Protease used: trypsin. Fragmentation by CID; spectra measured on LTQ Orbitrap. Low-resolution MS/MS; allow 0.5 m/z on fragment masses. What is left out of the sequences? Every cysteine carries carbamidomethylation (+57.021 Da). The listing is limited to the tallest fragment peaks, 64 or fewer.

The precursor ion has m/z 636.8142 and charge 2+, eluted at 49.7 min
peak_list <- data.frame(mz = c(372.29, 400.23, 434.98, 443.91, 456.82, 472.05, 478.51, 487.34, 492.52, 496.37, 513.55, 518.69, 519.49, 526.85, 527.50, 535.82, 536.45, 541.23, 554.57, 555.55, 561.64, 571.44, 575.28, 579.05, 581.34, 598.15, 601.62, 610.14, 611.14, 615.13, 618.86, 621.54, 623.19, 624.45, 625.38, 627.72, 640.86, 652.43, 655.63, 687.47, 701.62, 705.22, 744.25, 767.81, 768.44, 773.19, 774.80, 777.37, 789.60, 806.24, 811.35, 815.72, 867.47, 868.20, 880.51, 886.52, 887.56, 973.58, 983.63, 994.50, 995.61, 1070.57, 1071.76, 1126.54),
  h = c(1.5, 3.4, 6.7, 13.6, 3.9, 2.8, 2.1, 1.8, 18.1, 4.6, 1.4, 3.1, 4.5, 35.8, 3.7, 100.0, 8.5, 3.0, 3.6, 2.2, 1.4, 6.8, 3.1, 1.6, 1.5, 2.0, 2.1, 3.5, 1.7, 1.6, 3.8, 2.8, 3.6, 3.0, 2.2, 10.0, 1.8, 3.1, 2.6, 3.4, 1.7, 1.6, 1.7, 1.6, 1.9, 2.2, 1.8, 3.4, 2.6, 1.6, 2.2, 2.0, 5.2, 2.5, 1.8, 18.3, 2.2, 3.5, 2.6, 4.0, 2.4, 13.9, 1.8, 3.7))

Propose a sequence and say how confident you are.
MAPSPHGVYWK
Match confidence: 99%

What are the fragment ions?
496.37 → y3
652.43 → y5
886.52 → y7
443.91 → y7++
973.58 → y8
1070.57 → y9
535.82 → y9++
571.44 → y10++
777.37 → b8
1126.54 → b10
526.85 → y9-H2O++
627.72 → parent-H2O++
887.56 → y7 isotope
1071.76 → y9 isotope

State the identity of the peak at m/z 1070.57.
m/z 1070.57 is identified as y9, representing the last 9 residues (PSPHGVYWK), charge 1+.